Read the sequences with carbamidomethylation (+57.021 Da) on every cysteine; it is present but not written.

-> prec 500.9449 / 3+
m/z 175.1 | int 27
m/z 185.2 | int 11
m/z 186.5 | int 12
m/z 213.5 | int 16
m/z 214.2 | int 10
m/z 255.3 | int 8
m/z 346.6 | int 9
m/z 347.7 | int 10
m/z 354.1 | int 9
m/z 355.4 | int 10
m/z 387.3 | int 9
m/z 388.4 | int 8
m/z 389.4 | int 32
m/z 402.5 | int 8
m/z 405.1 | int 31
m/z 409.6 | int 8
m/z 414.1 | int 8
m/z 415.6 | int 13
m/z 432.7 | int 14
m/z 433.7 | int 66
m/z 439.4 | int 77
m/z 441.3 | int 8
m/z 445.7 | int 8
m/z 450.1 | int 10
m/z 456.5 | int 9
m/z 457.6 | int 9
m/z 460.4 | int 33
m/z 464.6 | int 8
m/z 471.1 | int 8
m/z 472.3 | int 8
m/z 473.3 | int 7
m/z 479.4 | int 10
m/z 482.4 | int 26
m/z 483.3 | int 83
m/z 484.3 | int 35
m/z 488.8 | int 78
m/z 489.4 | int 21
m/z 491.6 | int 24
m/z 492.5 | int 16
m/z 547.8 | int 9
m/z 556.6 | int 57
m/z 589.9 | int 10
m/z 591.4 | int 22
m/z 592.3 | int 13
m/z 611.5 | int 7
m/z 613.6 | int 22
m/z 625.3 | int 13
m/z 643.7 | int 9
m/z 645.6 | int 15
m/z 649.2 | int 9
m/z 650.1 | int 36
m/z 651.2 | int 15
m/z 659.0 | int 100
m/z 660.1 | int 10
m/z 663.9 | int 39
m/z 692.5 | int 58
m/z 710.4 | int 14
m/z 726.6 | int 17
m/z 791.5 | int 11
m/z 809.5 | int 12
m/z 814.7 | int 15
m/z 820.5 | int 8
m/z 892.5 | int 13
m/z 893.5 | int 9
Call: LAPGGSQVVTMALTR - 0.99
Mods: none
Chemical formula: C64H113N19O20S
Theoretical neutral mass: 1499.8130 Da
Neutral mass: 1499.813 Da
Residues the ladder does not order: L1-A2, P3-S6
Marked peaks:
y13++ 659.0
b6 483.3
y6 692.5
b12++ 556.6
b14++ 663.9
b6 isotope 484.3
y4 460.4
y3 389.4
b9++ 405.1
y1 175.1
y5 591.4
b13++ 613.6
b8 710.4
b9 809.5
y7 791.5
b2 185.2
y8++ 445.7
b7 611.5

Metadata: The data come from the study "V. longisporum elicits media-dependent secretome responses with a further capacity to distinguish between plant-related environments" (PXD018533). Sampled organism(s): Verticillium longisporum. Recorded for this sample: strain: Vl43; material: culture supernatant (exoproteome); medium: simulated xylem medium; time: 4 days in test medium after 4 days pre-culture. The proteins were cleaved with trypsin. The spectra come from LTQ Orbitrap Velos, and fragmentation was by CID. Fragments were measured at unit resolution, so match them within 0.5 m/z.